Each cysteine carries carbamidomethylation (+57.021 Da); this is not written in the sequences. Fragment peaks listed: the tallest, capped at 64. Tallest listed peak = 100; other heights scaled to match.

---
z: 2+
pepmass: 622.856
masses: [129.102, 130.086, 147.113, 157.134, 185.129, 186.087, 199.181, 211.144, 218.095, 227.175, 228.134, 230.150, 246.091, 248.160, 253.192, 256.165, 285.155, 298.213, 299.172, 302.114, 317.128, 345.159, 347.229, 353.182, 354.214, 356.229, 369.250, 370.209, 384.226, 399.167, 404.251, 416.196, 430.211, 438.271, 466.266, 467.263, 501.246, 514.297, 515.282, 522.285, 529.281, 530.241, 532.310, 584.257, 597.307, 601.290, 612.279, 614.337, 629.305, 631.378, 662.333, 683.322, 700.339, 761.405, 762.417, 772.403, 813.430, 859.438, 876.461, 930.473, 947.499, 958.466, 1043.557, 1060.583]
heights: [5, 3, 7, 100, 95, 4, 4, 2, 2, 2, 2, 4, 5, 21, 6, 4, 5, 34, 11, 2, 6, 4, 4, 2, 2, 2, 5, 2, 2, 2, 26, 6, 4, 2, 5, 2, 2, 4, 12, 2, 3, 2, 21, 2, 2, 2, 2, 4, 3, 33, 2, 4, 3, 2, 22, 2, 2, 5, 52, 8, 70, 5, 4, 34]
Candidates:
- AIIANMVQGVTK (prob. 0.99)
Molecular formula: C54H97N15O16S
Calculated monoisotopic mass: 1243.6958 Da
Backbone bonds with an ion: 10 of 11
Protein match: Large ribosomal subunit protein uL6 (rplF, Q2SU42)
Protein's organism: Burkholderia thailandensis
Annotation:
129.102 y1-H2O
130.086 y1-NH3
147.113 y1
157.134 a2
185.129 b2
186.087 int AN
199.181 int II-CO
218.095 int NM-CO
227.175 int II
228.134 int VQ
230.150 y2-H2O
246.091 int NM
248.160 y2
285.155 int VQG
298.213 b3
299.172 int IAN
317.128 int ANM
345.159 int NMV
347.229 y3
369.250 b4
384.226 int VQGV
404.251 y4
416.196 int ANMV
430.211 int IANM
466.266 b5-NH3
514.297 y5-H2O
515.282 y5-NH3
522.285 y10-NH3^2
532.310 y5
597.307 b6-NH3
614.337 b6
631.378 y6
762.417 y7
859.438 y8-NH3
876.461 y8
930.473 y9-NH3
947.499 y9
1043.557 y10-NH3
1060.583 y10

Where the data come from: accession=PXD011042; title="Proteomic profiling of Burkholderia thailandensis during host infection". Organisms in this study: Homo sapiens and Burkholderia thailandensis. Experimental condition: extract: total lysate (input); fraction: gel band 9. Protease for the digest: trypsin. The peptides were measured on Q Exactive.